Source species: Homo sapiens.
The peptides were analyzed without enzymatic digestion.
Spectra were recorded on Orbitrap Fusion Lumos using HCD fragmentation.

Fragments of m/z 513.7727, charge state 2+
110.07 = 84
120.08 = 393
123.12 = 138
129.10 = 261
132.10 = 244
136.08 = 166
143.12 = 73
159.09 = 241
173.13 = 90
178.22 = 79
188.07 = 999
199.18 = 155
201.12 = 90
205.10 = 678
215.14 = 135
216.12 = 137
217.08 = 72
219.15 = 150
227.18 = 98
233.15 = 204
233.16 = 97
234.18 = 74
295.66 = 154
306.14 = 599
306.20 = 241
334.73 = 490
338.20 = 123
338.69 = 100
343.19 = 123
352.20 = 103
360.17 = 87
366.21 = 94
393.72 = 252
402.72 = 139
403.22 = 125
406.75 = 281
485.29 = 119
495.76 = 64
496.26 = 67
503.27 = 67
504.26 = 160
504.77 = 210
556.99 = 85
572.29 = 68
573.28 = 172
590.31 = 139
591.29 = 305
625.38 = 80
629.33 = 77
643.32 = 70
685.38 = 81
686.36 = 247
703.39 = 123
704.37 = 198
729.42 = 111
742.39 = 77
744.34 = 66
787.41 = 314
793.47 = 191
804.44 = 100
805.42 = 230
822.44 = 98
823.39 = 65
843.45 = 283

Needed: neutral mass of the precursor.
1025.531 Da = 2 × (m/z − 1.00728).

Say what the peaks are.
| m/z | ion |
|---|---|
| 205.10 | y1 |
| 306.14 | y2 |
| 643.32 | y5 |
| 742.39 | y6 |
| 822.44 | b8 |
| 366.21 | b4-H2O |
| 503.27 | b5-H2O |
| 504.26 | b5-NH3 |
| 590.31 | b6-H2O |
| 591.29 | b6-NH3 |
| 295.66 | b6-H2O++ |
| 703.39 | b7-H2O |
| 704.37 | b7-NH3 |
| 352.20 | b7-H2O++ |
| 804.44 | b8-H2O |
| 805.42 | b8-NH3 |
| 402.72 | b8-H2O++ |
| 403.22 | b8-NH3++ |
| 504.77 | precursor-H2O++ |
| 110.07 | H immonium |
| 159.09 | W immonium |

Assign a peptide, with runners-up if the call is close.
QGVVHSITW (very high)